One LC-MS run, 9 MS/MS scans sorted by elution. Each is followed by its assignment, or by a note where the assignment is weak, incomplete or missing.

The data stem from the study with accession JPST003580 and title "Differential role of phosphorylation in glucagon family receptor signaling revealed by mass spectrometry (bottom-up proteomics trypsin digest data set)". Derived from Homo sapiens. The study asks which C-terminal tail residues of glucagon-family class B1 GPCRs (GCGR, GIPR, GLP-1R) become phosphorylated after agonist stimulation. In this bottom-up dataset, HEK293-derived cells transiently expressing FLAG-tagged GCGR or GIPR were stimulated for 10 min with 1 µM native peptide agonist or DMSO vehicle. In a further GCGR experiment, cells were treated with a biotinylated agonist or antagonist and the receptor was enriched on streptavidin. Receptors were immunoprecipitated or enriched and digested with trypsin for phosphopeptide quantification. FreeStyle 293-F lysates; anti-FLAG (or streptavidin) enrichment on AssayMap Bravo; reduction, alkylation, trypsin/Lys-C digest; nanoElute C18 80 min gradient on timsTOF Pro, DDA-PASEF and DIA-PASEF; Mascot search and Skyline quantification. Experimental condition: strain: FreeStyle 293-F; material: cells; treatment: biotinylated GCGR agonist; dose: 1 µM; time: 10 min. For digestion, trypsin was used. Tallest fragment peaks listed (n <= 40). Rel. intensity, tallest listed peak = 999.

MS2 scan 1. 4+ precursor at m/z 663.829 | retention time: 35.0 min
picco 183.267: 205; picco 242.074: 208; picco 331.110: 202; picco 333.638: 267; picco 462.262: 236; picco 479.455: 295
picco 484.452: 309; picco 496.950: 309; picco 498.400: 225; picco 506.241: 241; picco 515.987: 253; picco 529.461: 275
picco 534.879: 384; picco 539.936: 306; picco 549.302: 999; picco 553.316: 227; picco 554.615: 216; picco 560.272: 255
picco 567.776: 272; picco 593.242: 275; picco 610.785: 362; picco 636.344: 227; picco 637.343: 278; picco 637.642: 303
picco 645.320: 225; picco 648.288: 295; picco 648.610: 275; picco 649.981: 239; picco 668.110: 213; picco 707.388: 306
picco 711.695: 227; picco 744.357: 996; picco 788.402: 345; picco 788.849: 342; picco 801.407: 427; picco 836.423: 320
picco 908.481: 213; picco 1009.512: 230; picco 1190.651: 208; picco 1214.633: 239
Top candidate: not identified

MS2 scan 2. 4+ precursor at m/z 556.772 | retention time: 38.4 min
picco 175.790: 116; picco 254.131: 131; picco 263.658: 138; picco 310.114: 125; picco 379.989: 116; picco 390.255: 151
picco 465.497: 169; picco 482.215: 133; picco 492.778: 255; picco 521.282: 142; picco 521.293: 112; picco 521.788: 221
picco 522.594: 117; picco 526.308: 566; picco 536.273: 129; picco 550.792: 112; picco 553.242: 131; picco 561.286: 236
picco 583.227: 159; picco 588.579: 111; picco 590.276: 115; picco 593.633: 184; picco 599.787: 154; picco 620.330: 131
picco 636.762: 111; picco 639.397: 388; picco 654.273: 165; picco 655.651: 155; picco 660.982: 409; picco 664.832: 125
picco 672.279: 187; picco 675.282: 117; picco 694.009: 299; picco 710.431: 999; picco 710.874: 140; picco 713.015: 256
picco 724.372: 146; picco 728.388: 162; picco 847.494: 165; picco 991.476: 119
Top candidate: SGVSDHWALDDH[Carbamidomethyl]HALHLTR (confidence 0.25) or [Carbamidomethyl]-SGVSDHWALDDHHALHLTR (confidence 0.20) or SGVSDH[Carbamidomethyl]WALDDHHALHLTR (confidence 0.10) or SGVSDHWALDD[Carbamidomethyl]HHALHLTR (confidence 0.05)
The doubt is over which residue is modified.
Annotation for the leading candidate:
picco 175.790: 116 <none>; picco 254.131: 131 <none>; picco 263.658: 138 <y4^2>; picco 310.114: 125 <int DH[Carbamidomethyl]>; picco 379.989: 116 <none>; picco 390.255: 151 <none>
picco 465.497: 169 <none>; picco 482.215: 133 <none>; picco 492.778: 255 <none>; picco 521.282: 142 <none>; picco 521.293: 112 <y8^2>; picco 521.788: 221 <none>
picco 522.594: 117 <none>; picco 526.308: 566 <y4>; picco 536.273: 129 <none>; picco 550.792: 112 <none>; picco 553.242: 131 <none>; picco 561.286: 236 <none>
picco 583.227: 159 <none>; picco 588.579: 111 <none>; picco 590.276: 115 <none>; picco 593.633: 184 <y14^3>; picco 599.787: 154 <none>; picco 620.330: 131 <none>
picco 636.762: 111 <none>; picco 639.397: 388 <y5>; picco 654.273: 165 <none>; picco 655.651: 155 <none>; picco 660.982: 409 <y16^3>; picco 664.832: 125 <none>
picco 672.279: 187 <none>; picco 675.282: 117 <none>; picco 694.009: 299 <y17^3>; picco 710.431: 999 <y6>; picco 710.874: 140 <none>; picco 713.015: 256 <y18^3>
picco 724.372: 146 <none>; picco 728.388: 162 <y12^2>; picco 847.494: 165 <y7>; picco 991.476: 119 <none>

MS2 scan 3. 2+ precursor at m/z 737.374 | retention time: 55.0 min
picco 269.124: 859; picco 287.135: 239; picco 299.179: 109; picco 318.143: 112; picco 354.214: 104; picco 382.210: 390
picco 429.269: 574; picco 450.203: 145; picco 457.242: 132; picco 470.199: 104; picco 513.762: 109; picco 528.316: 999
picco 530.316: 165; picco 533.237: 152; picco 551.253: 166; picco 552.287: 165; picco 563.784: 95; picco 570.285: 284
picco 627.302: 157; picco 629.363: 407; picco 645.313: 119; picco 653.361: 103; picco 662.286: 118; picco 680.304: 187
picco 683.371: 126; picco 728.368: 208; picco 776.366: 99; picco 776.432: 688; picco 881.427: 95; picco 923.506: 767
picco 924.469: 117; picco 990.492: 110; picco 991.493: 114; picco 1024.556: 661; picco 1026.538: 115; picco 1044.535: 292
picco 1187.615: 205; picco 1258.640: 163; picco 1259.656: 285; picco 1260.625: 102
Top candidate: [Carbamidomethyl]-GTAYTFFTPGNLK (confidence 0.70)
Annotation:
picco 269.124: 859 <b3-18>; picco 287.135: 239 <b3>; picco 299.179: 109 <none>; picco 318.143: 112 <none>; picco 354.214: 104 <none>; picco 382.210: 390 <int PGNL>
picco 429.269: 574 <none>; picco 450.203: 145 <b4>; picco 457.242: 132 <none>; picco 470.199: 104 <none>; picco 513.762: 109 <none>; picco 528.316: 999 <y5>
picco 530.316: 165 <none>; picco 533.237: 152 <b5-18>; picco 551.253: 166 <b5>; picco 552.287: 165 <none>; picco 563.784: 95 <none>; picco 570.285: 284 <none>
picco 627.302: 157 <none>; picco 629.363: 407 <y6>; picco 645.313: 119 <none>; picco 653.361: 103 <none>; picco 662.286: 118 <none>; picco 680.304: 187 <b6-18>
picco 683.371: 126 <none>; picco 728.368: 208 <p-18^2>; picco 776.366: 99 <none>; picco 776.432: 688 <y7>; picco 881.427: 95 <none>; picco 923.506: 767 <y8>
picco 924.469: 117 <none>; picco 990.492: 110 <none>; picco 991.493: 114 <none>; picco 1024.556: 661 <y9>; picco 1026.538: 115 <none>; picco 1044.535: 292 <none>
picco 1187.615: 205 <y10>; picco 1258.640: 163 <y11>; picco 1259.656: 285 <none>; picco 1260.625: 102 <none>

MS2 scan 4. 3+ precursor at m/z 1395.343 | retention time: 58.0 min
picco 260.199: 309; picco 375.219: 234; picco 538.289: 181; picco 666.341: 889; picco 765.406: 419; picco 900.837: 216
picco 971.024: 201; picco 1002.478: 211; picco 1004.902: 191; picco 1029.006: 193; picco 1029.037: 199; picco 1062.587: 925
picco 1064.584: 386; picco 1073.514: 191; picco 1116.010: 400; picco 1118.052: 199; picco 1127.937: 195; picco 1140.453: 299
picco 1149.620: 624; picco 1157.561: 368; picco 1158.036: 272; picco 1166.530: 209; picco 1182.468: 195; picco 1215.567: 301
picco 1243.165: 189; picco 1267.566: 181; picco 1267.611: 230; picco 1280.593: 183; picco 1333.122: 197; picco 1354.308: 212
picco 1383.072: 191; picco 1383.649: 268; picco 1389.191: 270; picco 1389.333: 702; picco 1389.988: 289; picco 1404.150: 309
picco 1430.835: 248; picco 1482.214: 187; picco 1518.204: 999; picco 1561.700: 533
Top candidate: TAQALAQLAAQHSQSGSTTTSSWDMGSTTQSPSLVQYDLK at M+1 (confidence 0.40)
Annotation:
picco 260.199: 309 <y2>; picco 375.219: 234 <none>; picco 538.289: 181 <y4>; picco 666.341: 889 <none>; picco 765.406: 419 <none>; picco 900.837: 216 <none>
picco 971.024: 201 <none>; picco 1002.478: 211 <none>; picco 1004.902: 191 <none>; picco 1029.006: 193 <none>; picco 1029.037: 199 <none>; picco 1062.587: 925 <y9>
picco 1064.584: 386 <none>; picco 1073.514: 191 <none>; picco 1116.010: 400 <none>; picco 1118.052: 199 <none>; picco 1127.937: 195 <none>; picco 1140.453: 299 <none>
picco 1149.620: 624 <y10>; picco 1157.561: 368 <b23^2>; picco 1158.036: 272 <none>; picco 1166.530: 209 <none>; picco 1182.468: 195 <none>; picco 1215.567: 301 <none>
picco 1243.165: 189 <none>; picco 1267.566: 181 <none>; picco 1267.611: 230 <none>; picco 1280.593: 183 <b25^2>; picco 1333.122: 197 <none>; picco 1354.308: 212 <none>
picco 1383.072: 191 <none>; picco 1383.649: 268 <none>; picco 1389.191: 270 <none>; picco 1389.333: 702 <p-17^3>; picco 1389.988: 289 <none>; picco 1404.150: 309 <none>
picco 1430.835: 248 <none>; picco 1482.214: 187 <none>; picco 1518.204: 999 <none>; picco 1561.700: 533 <none>

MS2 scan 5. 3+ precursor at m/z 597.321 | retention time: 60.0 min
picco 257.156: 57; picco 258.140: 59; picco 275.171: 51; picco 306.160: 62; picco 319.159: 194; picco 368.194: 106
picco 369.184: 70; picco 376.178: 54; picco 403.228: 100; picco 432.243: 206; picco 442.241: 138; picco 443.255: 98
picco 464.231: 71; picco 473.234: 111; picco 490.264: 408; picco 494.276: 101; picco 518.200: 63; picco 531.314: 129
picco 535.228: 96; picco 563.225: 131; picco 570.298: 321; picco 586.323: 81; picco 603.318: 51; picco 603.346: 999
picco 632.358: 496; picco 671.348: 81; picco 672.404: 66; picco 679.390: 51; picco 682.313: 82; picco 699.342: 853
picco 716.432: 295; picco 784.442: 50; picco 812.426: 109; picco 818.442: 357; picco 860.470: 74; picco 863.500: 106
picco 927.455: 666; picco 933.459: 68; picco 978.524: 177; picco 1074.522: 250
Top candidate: [Carbamidomethyl]-RLDQELDFILSQQK (confidence 0.65)
Annotation:
picco 257.156: 57 <none>; picco 258.140: 59 <none>; picco 275.171: 51 <y2>; picco 306.160: 62 <none>; picco 319.159: 194 <none>; picco 368.194: 106 <none>
picco 369.184: 70 <none>; picco 376.178: 54 <none>; picco 403.228: 100 <y3>; picco 432.243: 206 <none>; picco 442.241: 138 <b3>; picco 443.255: 98 <none>
picco 464.231: 71 <b7^2>; picco 473.234: 111 <y4-17>; picco 490.264: 408 <y4>; picco 494.276: 101 <none>; picco 518.200: 63 <none>; picco 531.314: 129 <none>
picco 535.228: 96 <none>; picco 563.225: 131 <none>; picco 570.298: 321 <b4>; picco 586.323: 81 <y5-17>; picco 603.318: 51 <none>; picco 603.346: 999 <y5>
picco 632.358: 496 <none>; picco 671.348: 81 <a5>; picco 672.404: 66 <none>; picco 679.390: 51 <none>; picco 682.313: 82 <b5-17>; picco 699.342: 853 <b5>
picco 716.432: 295 <y6>; picco 784.442: 50 <none>; picco 812.426: 109 <b6>; picco 818.442: 357 <none>; picco 860.470: 74 <none>; picco 863.500: 106 <y7>
picco 927.455: 666 <b7>; picco 933.459: 68 <none>; picco 978.524: 177 <y8>; picco 1074.522: 250 <b8>

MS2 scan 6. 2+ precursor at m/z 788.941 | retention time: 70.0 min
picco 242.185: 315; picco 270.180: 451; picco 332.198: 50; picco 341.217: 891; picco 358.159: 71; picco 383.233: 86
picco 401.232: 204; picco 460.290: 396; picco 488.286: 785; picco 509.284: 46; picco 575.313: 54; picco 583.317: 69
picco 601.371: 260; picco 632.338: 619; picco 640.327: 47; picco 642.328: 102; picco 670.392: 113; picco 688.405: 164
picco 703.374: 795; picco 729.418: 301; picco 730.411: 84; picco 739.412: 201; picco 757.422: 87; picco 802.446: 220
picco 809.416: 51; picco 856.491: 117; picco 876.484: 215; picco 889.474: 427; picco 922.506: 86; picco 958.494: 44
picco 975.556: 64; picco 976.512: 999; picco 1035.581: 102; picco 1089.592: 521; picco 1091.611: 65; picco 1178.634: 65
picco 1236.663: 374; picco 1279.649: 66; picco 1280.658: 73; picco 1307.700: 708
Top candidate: [Carbamidomethyl]-VLAFLSSVAGDALTR (confidence 0.70)
Annotation:
picco 242.185: 315 <a2>; picco 270.180: 451 <b2>; picco 332.198: 50 <int LAF>; picco 341.217: 891 <b3>; picco 358.159: 71 <none>; picco 383.233: 86 <none>
picco 401.232: 204 <none>; picco 460.290: 396 <y4>; picco 488.286: 785 <b4>; picco 509.284: 46 <none>; picco 575.313: 54 <y5>; picco 583.317: 69 <none>
picco 601.371: 260 <b5>; picco 632.338: 619 <y6>; picco 640.327: 47 <none>; picco 642.328: 102 <none>; picco 670.392: 113 <b6-18>; picco 688.405: 164 <b6>
picco 703.374: 795 <y7>; picco 729.418: 301 <none>; picco 730.411: 84 <none>; picco 739.412: 201 <none>; picco 757.422: 87 <b7-18>; picco 802.446: 220 <y8>
picco 809.416: 51 <none>; picco 856.491: 117 <b8-18>; picco 876.484: 215 <none>; picco 889.474: 427 <y9>; picco 922.506: 86 <none>; picco 958.494: 44 <y10-18>
picco 975.556: 64 <none>; picco 976.512: 999 <y10>; picco 1035.581: 102 <none>; picco 1089.592: 521 <y11>; picco 1091.611: 65 <none>; picco 1178.634: 65 <none>
picco 1236.663: 374 <y12>; picco 1279.649: 66 <none>; picco 1280.658: 73 <none>; picco 1307.700: 708 <y13>

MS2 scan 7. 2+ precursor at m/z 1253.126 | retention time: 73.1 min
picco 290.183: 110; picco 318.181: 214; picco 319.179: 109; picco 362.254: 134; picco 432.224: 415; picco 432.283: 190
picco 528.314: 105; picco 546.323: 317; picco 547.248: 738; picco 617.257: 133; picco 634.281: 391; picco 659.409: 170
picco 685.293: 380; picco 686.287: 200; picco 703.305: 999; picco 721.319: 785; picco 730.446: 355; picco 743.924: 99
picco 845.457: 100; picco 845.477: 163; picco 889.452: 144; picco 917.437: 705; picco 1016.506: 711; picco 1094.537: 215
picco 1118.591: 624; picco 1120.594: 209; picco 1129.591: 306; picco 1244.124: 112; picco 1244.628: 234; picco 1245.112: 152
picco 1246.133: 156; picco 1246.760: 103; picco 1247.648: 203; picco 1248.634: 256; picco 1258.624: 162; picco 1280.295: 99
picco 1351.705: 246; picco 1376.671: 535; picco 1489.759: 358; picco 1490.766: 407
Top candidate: [Carbamidomethyl]-LFNDSSPVVLEESWDALNAITK (confidence 0.75)
Annotation:
picco 290.183: 110 <a2>; picco 318.181: 214 <b2>; picco 319.179: 109 <none>; picco 362.254: 134 <none>; picco 432.224: 415 <b3>; picco 432.283: 190 <y4>
picco 528.314: 105 <y5-18>; picco 546.323: 317 <y5>; picco 547.248: 738 <b4>; picco 617.257: 133 <b5-17>; picco 634.281: 391 <b5>; picco 659.409: 170 <y6>
picco 685.293: 380 <none>; picco 686.287: 200 <none>; picco 703.305: 999 <b6-18>; picco 721.319: 785 <b6>; picco 730.446: 355 <y7>; picco 743.924: 99 <none>
picco 845.457: 100 <none>; picco 845.477: 163 <y8>; picco 889.452: 144 <none>; picco 917.437: 705 <b8>; picco 1016.506: 711 <b9>; picco 1094.537: 215 <y20^2>
picco 1118.591: 624 <y10>; picco 1120.594: 209 <none>; picco 1129.591: 306 <b10>; picco 1244.124: 112 <p-18^2>; picco 1244.628: 234 <p-17^2>; picco 1245.112: 152 <none>
picco 1246.133: 156 <none>; picco 1246.760: 103 <none>; picco 1247.648: 203 <y11>; picco 1248.634: 256 <none>; picco 1258.624: 162 <b11>; picco 1280.295: 99 <none>
picco 1351.705: 246 <none>; picco 1376.671: 535 <y12>; picco 1489.759: 358 <y13>; picco 1490.766: 407 <y13 isotope>

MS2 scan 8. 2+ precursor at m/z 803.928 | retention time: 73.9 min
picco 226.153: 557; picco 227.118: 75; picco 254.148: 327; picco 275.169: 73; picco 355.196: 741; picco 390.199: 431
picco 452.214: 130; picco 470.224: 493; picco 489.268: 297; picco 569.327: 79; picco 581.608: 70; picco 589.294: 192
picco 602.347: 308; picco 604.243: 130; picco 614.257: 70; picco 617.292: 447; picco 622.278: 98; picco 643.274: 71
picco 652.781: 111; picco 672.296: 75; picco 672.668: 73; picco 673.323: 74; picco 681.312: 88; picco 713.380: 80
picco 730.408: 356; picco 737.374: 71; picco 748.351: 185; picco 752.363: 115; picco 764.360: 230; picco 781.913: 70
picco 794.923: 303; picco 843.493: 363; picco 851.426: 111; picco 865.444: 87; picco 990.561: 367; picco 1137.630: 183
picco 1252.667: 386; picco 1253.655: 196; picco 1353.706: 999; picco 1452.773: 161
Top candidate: QQEQLHLQLLTQQ (confidence 0.35)
Annotation:
picco 226.153: 557 <none>; picco 227.118: 75 <none>; picco 254.148: 327 <none>; picco 275.169: 73 <none>; picco 355.196: 741 <none>; picco 390.199: 431 <none>
picco 452.214: 130 <none>; picco 470.224: 493 <none>; picco 489.268: 297 <y4>; picco 569.327: 79 <none>; picco 581.608: 70 <none>; picco 589.294: 192 <none>
picco 602.347: 308 <y5>; picco 604.243: 130 <none>; picco 614.257: 70 <none>; picco 617.292: 447 <none>; picco 622.278: 98 <none>; picco 643.274: 71 <none>
picco 652.781: 111 <none>; picco 672.296: 75 <none>; picco 672.668: 73 <none>; picco 673.323: 74 <none>; picco 681.312: 88 <none>; picco 713.380: 80 <y6-17>
picco 730.408: 356 <y6>; picco 737.374: 71 <none>; picco 748.351: 185 <none>; picco 752.363: 115 <none>; picco 764.360: 230 <b6>; picco 781.913: 70 <none>
picco 794.923: 303 <p-18^2>; picco 843.493: 363 <y7>; picco 851.426: 111 <none>; picco 865.444: 87 <none>; picco 990.561: 367 <none>; picco 1137.630: 183 <none>
picco 1252.667: 386 <none>; picco 1253.655: 196 <none>; picco 1353.706: 999 <none>; picco 1452.773: 161 <none>

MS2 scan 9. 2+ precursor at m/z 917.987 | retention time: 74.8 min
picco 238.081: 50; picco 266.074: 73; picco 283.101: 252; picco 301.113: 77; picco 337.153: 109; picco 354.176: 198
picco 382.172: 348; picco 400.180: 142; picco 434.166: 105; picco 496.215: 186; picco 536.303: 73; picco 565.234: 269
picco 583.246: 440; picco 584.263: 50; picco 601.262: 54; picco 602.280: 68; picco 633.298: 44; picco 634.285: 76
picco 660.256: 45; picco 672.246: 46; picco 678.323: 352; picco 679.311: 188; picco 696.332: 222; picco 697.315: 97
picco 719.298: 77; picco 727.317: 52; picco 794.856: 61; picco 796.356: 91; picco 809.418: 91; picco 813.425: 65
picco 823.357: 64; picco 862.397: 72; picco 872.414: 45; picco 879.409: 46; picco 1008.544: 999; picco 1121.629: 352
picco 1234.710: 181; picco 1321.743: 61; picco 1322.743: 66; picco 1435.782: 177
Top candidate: E[Carbamidomethyl]NVNSLLPVFEEFLK (confidence 0.35) or [Carbamidomethyl]-ENVNSLLPVFEEFLK (confidence 0.15)
The doubt is over which residue is modified.
Annotation for the leading candidate:
picco 238.081: 50 <none>; picco 266.074: 73 <none>; picco 283.101: 252 <b2-18>; picco 301.113: 77 <b2>; picco 337.153: 109 <none>; picco 354.176: 198 <none>
picco 382.172: 348 <b3-18>; picco 400.180: 142 <b3>; picco 434.166: 105 <none>; picco 496.215: 186 <b4-18>; picco 536.303: 73 <y4>; picco 565.234: 269 <none>
picco 583.246: 440 <b5-18>; picco 584.263: 50 <none>; picco 601.262: 54 <b5>; picco 602.280: 68 <int PVFEE>; picco 633.298: 44 <none>; picco 634.285: 76 <none>
picco 660.256: 45 <none>; picco 672.246: 46 <none>; picco 678.323: 352 <none>; picco 679.311: 188 <none>; picco 696.332: 222 <b6-18>; picco 697.315: 97 <b6-17>
picco 719.298: 77 <none>; picco 727.317: 52 <none>; picco 794.856: 61 <none>; picco 796.356: 91 <none>; picco 809.418: 91 <b7-18>; picco 813.425: 65 <none>
picco 823.357: 64 <none>; picco 862.397: 72 <none>; picco 872.414: 45 <none>; picco 879.409: 46 <none>; picco 1008.544: 999 <y8>; picco 1121.629: 352 <y9>
picco 1234.710: 181 <y10>; picco 1321.743: 61 <y11>; picco 1322.743: 66 <y11 isotope>; picco 1435.782: 177 <y12>